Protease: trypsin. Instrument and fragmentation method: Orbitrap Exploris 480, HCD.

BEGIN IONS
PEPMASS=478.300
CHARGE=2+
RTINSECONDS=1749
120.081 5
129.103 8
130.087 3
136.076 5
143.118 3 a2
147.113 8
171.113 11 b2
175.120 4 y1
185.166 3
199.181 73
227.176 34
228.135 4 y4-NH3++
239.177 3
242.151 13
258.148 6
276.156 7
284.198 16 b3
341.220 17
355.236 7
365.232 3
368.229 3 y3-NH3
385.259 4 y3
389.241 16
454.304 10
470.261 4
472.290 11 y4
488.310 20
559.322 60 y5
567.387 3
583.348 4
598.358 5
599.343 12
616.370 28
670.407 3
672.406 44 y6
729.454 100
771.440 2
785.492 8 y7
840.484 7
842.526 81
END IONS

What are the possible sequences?
IGLLSSPLR
Posterior probability: 0.90

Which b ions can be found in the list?
b2 and b3.

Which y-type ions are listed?
y1, y3, y4, y5, y6 and y7.